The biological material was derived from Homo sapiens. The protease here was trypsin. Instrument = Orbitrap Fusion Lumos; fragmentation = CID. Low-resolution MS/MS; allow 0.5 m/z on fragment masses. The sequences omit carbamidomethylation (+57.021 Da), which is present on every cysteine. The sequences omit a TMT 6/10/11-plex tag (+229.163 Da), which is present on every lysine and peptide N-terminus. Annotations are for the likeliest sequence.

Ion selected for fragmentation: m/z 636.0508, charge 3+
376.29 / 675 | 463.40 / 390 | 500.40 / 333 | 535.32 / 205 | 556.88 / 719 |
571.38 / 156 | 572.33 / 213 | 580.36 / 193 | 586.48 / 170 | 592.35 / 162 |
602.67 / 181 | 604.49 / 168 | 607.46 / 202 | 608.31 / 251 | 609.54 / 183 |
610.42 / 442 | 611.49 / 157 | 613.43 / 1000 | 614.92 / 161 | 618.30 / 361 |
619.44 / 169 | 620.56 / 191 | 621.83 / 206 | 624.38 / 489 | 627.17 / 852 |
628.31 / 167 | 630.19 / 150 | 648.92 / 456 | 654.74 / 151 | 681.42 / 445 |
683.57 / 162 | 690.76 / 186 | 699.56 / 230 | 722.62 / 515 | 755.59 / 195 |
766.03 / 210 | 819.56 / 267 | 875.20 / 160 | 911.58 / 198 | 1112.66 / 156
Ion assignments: y1 at 376.29, y2 at 463.40, b6^2 at 500.40, b7^2 at 556.88, y3-18 at 592.35, b8-18^2 at 604.49, y3 at 610.42, y3 iso1 at 611.49, b8^2 at 613.43, p-18^3 at 630.19, b9^2 at 648.92, y4 at 681.42, b10^2 at 722.62, b11^2 at 766.03, b7 at 1112.66
Best candidate: RLLEEEIIAFSK 0.99
PTMs: only the fixed ones; Elemental formula: C82[13C]8H150N18[15N]2O24; Precursor error: -1.8 ppm; Cleavages seen: 6 of 11; Protein match: Septin-10 (SEPTIN10, Q9P0V9); Species: Homo sapiens; Neutral mass: 1905.131 Da; Stretches of unproven order: R1-E6